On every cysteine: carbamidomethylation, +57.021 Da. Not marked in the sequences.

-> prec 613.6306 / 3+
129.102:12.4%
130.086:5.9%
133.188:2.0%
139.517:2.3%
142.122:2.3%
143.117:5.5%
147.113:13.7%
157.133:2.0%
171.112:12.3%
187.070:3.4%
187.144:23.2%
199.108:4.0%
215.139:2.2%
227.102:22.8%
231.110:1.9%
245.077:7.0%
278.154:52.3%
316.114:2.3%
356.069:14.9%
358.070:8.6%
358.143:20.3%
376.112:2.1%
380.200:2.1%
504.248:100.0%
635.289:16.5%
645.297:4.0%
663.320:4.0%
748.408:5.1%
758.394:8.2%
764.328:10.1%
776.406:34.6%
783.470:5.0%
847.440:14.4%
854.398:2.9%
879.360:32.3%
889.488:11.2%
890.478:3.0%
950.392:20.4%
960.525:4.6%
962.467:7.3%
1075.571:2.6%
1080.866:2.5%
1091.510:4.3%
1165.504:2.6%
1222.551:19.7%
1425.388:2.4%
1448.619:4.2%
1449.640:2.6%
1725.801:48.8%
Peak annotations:
147.113 y1
278.154 y2
504.248 y4
635.289 y5
764.328 y6
879.360 y7
950.392 y8
1725.801 y15
171.112 b2
776.406 b7
889.488 b8
960.525 b9
129.102 y1-H2O
130.086 y1-NH3
854.398 y15-H2O(2+)
758.394 b7-H2O
143.117 a2
748.408 a7
187.070 AD internal
187.144 TL-CO internal
199.108 PE-CO internal
215.139 TL internal
227.102 PE internal
245.077 DE internal
316.114 ADE internal
358.143 EMP internal
Match: IGNSRFTLADEMPEMK
Confidence: 99%
Competing matches: n/a
Chemical formula: C78H127N21O26S2; Calculated monoisotopic mass: 1837.8703 Da; Precursor error: -0.2 ppm; Share of listed intensity explained: 81%; Cleavages seen: 10 of 15; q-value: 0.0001; Protein: Putative glyoxalase/bleomycin resistance protein/dioxygenase (NVIE_025150, A0A060HJQ9); Measured neutral mass: 1837.870 Da; Order not fixed by the main ion series: N3-T7, P13-E14

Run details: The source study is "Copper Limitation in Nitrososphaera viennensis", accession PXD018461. organism=Nitrososphaera viennensis EN76. Conditions of this sample: strain: EN76; material: cells; treatment: copper limitation (TETA chelator); time: 13 days; extract: TRIzol protein extract. The digest was prepared with trypsin. Spectrometer: Q Exactive Plus. These are deconvoluted peaks, so an ion of higher charge, the precursor included, can appear at its 1+ m/z.